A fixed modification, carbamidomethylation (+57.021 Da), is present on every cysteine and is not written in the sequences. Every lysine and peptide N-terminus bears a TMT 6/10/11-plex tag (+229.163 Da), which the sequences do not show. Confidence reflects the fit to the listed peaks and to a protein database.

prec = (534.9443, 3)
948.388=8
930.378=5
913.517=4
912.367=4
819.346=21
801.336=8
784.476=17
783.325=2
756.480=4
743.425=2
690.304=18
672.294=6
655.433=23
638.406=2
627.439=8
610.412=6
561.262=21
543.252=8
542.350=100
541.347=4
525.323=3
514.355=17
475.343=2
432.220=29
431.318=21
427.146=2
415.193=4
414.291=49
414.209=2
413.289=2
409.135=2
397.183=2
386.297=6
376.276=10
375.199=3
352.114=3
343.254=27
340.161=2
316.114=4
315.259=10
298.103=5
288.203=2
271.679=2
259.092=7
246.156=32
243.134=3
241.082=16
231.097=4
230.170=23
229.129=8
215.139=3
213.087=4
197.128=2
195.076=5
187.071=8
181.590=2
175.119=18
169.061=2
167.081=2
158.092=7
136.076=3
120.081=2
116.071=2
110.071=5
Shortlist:
1) LAQLEEEEGEAR (0.99)
Modified residues: only the fixed ones
Elemental formula: C64[13C]4H112N17[15N]O26
Theoretical neutral mass: 1601.8100 Da
Precursor error: +0.7 ppm
Bonds covered: 11 of 11
Order taken from the database: none
Fragment ions:
  175.119 y1
  246.156 y2
  375.199 y3
  432.220 y4
  561.262 y5
  690.304 y6
  819.346 y7
  948.388 y8
  397.183 y10+++
  343.254 b1
  414.291 b2
  542.350 b3
  655.433 b4
  784.476 b5
  913.517 b6
  158.092 y1-NH3
  229.129 y2-NH3
  414.209 y4-H2O
  415.193 y4-NH3
  543.252 y5-H2O
  672.294 y6-H2O
  801.336 y7-H2O
  930.378 y8-H2O
  525.323 b3-NH3
  638.406 b4-NH3
  315.259 a1
  386.297 a2
  514.355 a3
  627.439 a4
  756.480 a5
  169.061 int(EG-H2O)
  187.071 int(EG)
  215.139 int(LE-CO)
  231.097 int(EE-CO)
  241.082 int(EE-H2O)
  243.134 int(LE)
  259.092 int(EE)
  298.103 int(EEG-H2O)
  316.114 int(EEG)
  230.170 tag ion

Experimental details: Organism of origin: Sus scrofa domesticus. Sample conditions: material: lung tissue; tmt mix: control and hydrogen sulfide inhalation lung samples; fraction: fraction 4. Proteins were subjected to digestion with trypsin. Peptides were fragmented with HCD and the spectra were recorded on Orbitrap Fusion Lumos.